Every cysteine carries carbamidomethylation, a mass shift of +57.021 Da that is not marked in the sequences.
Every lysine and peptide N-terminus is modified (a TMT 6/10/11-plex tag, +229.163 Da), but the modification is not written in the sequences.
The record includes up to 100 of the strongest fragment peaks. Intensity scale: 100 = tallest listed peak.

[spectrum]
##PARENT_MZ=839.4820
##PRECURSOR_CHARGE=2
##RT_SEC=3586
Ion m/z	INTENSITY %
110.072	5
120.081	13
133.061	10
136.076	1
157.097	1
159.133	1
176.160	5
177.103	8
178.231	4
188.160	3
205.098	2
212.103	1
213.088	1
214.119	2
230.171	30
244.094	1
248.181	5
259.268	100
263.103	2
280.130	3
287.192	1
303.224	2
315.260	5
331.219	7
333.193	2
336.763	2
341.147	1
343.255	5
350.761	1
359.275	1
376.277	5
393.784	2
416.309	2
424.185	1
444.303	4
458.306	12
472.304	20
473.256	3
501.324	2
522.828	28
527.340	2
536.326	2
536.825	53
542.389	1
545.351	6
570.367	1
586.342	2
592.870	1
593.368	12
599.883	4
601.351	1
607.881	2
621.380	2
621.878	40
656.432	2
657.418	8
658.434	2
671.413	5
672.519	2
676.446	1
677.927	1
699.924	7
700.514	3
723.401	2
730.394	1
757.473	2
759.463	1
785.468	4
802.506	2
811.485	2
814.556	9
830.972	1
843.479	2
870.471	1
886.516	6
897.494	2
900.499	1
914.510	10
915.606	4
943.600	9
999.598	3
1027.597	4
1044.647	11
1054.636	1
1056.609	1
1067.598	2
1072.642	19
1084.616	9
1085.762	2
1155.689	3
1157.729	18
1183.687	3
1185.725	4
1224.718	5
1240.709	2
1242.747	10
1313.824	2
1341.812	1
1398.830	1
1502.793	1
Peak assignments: 536.825 [b5^2]; 621.878 [b7^2]; 230.171 [intact tag]; 1072.642 [b5]; 1157.729 [a6]; 120.081 [imm. F]; 593.368 [b6^2]; 1044.647 [a5]; 133.061 [y1]; 1242.747 [b7]; 814.556 [b3]; 943.600 [b4]; 699.924 [b9^2]; 671.413 [b8^2]; 343.255 [b1]; 315.260 [a1]; 915.606 [a4]; 1185.725 [b6]; 280.130 [y2]; 700.514 [b2]; 263.103 [y2-17]; 1313.824 [a8]; 214.119 [GVG internal]; 672.519 [a2]; 601.351 [KNE internal]; 730.394 [KNEE internal]; 1054.636 [b5-18]; 1341.812 [b8]; 830.972 [prec-17^2]; 1398.830 [b9]
Shortlist:
- LKNEEIGVGFN, 99%
Modified residues: only the fixed ones; Error: -0.5 ppm; Share of listed intensity explained: 45%; Backbone bonds with an ion: 10 of 10; Order not fixed by the main ion series: none

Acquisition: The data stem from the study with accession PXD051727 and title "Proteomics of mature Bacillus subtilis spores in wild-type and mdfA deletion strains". In terms of species, the sample is from Bacillus subtilis PY79. The sample: strain: PY79; material: mature spores; extract: high pH reversed-phase peptide fraction; fraction: 4. For digestion, trypsin was used. What were the spectra measured on? Orbitrap Fusion.